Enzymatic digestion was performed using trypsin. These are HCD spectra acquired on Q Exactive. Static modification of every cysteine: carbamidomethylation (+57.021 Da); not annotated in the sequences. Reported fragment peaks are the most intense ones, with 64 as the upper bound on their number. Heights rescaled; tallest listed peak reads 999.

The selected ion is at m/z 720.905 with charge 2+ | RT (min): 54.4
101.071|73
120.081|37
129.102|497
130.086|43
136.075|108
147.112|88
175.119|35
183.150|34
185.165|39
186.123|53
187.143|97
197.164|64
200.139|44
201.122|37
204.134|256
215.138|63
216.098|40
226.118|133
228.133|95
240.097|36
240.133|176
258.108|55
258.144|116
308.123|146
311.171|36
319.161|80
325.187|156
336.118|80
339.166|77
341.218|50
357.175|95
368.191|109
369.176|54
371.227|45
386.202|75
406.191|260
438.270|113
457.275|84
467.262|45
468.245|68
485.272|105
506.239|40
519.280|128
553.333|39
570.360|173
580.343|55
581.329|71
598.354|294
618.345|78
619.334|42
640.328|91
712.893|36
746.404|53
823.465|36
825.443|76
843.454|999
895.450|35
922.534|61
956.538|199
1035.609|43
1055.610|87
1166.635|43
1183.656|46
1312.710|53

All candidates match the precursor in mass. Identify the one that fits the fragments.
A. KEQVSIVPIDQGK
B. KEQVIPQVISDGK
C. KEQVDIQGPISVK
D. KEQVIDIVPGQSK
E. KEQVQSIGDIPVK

Best fit: B
Matched b and y ions per candidate: 10 for A, 20 for B, 8 for C, 10 for D and 9 for E.

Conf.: almost certain, 99%
Peak assignments:
immonium Q: 101.071
y1-H2O: 129.102
y1-NH3: 130.086
y1: 147.112
y2-H2O: 186.123
internal QV-CO: 200.139
internal IS: 201.122
y2: 204.134
internal PQ: 226.118
internal QV: 228.133
internal EQ-H2O: 240.097
b2-H2O: 240.133
internal EQ: 258.108
b2: 258.144
y3: 319.161
internal PQV: 325.187
internal EQV-H2O: 339.166
internal QVI: 341.218
internal EQV: 357.175
b3-H2O: 368.191
b3-NH3: 369.176
b3: 386.202
y4: 406.191
internal QVIP: 438.270
a4: 457.275
b4-H2O: 467.262
b4-NH3: 468.245
b4: 485.272
y5: 519.280
a5: 570.360
b5-H2O: 580.343
b5-NH3: 581.329
b5: 598.354
y6: 618.345
b11++: 619.334
internal PQVISD: 640.328
y7: 746.404
b7: 823.465
y8-H2O: 825.443
y8: 843.454
b8: 922.534
y9: 956.538
b9: 1035.609
y10: 1055.610
y11-NH3: 1166.635
y11: 1183.656
y12: 1312.710